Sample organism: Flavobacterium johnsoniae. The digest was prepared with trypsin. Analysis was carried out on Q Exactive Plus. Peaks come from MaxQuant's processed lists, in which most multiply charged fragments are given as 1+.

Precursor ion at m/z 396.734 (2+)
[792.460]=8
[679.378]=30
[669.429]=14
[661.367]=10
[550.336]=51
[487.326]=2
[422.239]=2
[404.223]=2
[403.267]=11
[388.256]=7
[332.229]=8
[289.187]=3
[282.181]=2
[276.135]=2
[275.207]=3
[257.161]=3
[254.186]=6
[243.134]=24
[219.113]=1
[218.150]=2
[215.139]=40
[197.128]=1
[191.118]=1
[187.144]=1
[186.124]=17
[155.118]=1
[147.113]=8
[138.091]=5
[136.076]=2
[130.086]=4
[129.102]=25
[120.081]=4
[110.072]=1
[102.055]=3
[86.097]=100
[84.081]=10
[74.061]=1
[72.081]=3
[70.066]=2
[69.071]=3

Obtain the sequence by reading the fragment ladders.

Given a precursor m/z of 396.734 and a charge of 2+, the neutral mass equals 791.453 Da.

y series | from C-terminus | start H2O + H+ (19.018):
y1 147.113: +128.095 = K
y2 275.207: +128.094 = K
y3 332.229: +57.022 = G
y4 403.267: +71.038 = A
y5 550.336: +147.069 = F
y6 679.378: +129.042 = E
Remaining mass between the last y ion and MH+: 113.08 = L/I

The matched peptide is IEFAGKK, calculated mass 791.454 Da. Note that the steps do not separate L from I.

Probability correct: 99%
Labelled peaks: 147.113 = y1; 275.207 = y2; 332.229 = y3; 403.267 = y4; 550.336 = y5; 679.378 = y6; 243.134 = b2; 129.102 = y1-18; 130.086 = y1-17; 661.367 = y6-18; 215.139 = a2; 792.460 = precursor; 186.124 = internal-GK; 191.118 = internal-FA-28; 219.113 = internal-FA; 257.161 = internal-AGK; 276.135 = internal-FAG; 84.081 = immonium K-17; 86.097 = immonium L/I; 102.055 = immonium E; 120.081 = immonium F